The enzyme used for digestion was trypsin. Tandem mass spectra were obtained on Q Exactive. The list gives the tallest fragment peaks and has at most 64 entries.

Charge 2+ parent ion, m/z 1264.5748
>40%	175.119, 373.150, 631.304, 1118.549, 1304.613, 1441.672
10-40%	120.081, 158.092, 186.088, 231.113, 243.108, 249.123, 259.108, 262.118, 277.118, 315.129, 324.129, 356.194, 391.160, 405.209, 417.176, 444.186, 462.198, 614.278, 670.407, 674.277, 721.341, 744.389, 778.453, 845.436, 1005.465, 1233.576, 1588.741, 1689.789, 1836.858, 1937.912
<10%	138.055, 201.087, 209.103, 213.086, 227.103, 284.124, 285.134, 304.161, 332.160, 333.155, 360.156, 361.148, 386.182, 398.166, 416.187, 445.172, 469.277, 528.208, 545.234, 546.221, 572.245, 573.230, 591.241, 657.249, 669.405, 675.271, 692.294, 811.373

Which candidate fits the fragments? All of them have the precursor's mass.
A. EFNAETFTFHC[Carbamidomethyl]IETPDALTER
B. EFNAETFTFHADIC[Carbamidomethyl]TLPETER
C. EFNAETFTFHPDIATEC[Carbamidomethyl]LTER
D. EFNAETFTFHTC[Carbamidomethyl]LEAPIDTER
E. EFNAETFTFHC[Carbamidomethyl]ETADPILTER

EFNAETFTFHADIC[Carbamidomethyl]TLPETER, option B. For the b and y ions, the match counts are 15 for A, 21 for B, 15 for C, 15 for D and 15 for E.

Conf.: confident
Fragment assignments: Imm-F at 120.081 | y1-NH3 at 158.092 | y1 at 175.119 | internal NA at 186.088 | internal AE at 201.087 | internal HA at 209.103 | internal PE at 227.103 | a2 at 249.123 | b2-H2O at 259.108 | internal FN at 262.118 | b2 at 277.118 | internal FH at 285.134 | y2 at 304.161 | internal NAE at 315.129 | internal HAD at 324.129 | internal FNA at 333.155 | b3-H2O at 373.150 | internal TFH at 386.182 | b3 at 391.160 | y3 at 405.209 | b4-H2O at 444.186 | b4-NH3 at 445.172 | b4 at 462.198 | b5-H2O at 573.230 | b5 at 591.241 | y5-NH3 at 614.278 | y5 at 631.304 | b6-H2O at 674.277 | b6 at 692.294 | y12++ at 721.341 | y6 at 744.389 | y7 at 845.436 | y8 at 1005.465 | y9 at 1118.549 | y10 at 1233.576 | y11 at 1304.613 | y12 at 1441.672 | y13 at 1588.741 | y14 at 1689.789 | y15 at 1836.858 | y16 at 1937.912